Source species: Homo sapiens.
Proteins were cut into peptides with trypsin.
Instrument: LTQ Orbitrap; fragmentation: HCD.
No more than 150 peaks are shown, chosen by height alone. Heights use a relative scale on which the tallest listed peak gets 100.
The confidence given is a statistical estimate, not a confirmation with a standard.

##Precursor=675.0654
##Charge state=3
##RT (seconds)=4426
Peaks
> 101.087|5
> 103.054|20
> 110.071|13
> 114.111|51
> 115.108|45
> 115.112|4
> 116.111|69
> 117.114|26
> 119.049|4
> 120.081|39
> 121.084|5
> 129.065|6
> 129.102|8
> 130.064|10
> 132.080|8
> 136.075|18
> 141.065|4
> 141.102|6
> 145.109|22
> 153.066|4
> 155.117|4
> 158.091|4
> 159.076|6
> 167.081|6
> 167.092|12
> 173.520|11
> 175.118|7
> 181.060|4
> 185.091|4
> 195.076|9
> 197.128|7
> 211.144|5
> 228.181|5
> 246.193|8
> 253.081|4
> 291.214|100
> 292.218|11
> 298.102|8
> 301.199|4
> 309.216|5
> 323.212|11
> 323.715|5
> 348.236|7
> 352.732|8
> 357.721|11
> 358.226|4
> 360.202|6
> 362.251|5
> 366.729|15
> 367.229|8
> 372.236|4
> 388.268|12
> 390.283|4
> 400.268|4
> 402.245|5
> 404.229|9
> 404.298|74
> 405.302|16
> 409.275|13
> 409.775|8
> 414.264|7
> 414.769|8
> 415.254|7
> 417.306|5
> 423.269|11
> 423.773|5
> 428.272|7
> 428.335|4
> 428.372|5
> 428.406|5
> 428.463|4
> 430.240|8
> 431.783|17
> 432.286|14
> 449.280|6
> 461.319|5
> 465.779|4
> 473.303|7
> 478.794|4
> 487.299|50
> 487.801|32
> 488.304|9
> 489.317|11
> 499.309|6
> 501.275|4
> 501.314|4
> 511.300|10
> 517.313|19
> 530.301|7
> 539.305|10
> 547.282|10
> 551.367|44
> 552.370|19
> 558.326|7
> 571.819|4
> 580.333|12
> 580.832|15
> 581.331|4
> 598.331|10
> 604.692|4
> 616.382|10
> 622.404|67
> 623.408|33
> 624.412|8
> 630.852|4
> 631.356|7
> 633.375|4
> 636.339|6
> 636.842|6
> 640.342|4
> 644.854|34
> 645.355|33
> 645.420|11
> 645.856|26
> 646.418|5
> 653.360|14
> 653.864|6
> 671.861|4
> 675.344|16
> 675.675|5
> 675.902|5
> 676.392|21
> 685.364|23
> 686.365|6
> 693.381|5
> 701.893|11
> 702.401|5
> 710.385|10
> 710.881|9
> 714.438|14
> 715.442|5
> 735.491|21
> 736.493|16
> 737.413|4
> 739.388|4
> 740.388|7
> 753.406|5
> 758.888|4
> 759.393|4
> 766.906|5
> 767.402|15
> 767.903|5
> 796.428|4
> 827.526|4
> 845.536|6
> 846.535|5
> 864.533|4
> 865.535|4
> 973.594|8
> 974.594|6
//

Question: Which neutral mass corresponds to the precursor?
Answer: 2022.174 Da, i.e. (m/z − 1.00728) × 3.

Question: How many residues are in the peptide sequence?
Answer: It has 13 residues.

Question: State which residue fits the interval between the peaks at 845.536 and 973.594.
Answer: It works out to 128.058, which fits glutamine (Q) (residue mass 128.059).

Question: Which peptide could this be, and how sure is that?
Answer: [iTRAQ4plex]-K[iTRAQ4plex]VESLQE[Carbamidomethyl]EIAFLK[iTRAQ4plex] (0.85)

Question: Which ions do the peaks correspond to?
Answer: 291.214 is y1; 404.298 is y2; 551.367 is y3; 622.404 is y4; 735.491 is y5; 864.533 is y6; 417.306 is b1; 645.420 is b3; 323.212 is b3++; 366.729 is b4++; 845.536 is b5; 423.269 is b5++; 973.594 is b6; 487.299 is b6++; 580.333 is b7++; 644.854 is b8++; 714.438 is b4-H2O; 357.721 is b4-H2O++; 827.526 is b5-H2O; 414.264 is b5-H2O++; 571.819 is b7-NH3++; 636.339 is b8-NH3++; 120.081 is F immonium; 145.109 is tag ion; 114.111 is tag reporter; 115.108 is tag reporter; 115.112 is tag reporter; 116.111 is tag reporter; 117.114 is tag reporter; 121.084 is F immonium iso1; 292.218 is y1 iso1; 323.715 is b3++ iso1; 358.226 is b4-H2O++ iso1; 367.229 is b4++ iso1; 405.302 is y2 iso1; 423.773 is b5++ iso1; 487.801 is b6++ iso1; 488.304 is b6++ iso2; 552.370 is y3 iso1; 580.832 is b7++ iso1; 581.331 is b7++ iso2; 623.408 is y4 iso1; 624.412 is y4 iso2; 636.842 is b8-NH3++ iso1; 645.355 is b8++ iso1; 645.856 is b8++ iso2; 646.418 is b3 iso1; 715.442 is b4-H2O iso1; 736.493 is y5 iso1; 846.535 is b5 iso1; 865.535 is y6 iso1; 974.594 is b6 iso1

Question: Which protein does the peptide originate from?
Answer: Vimentin (VIM, P08670), residues 223 to 235.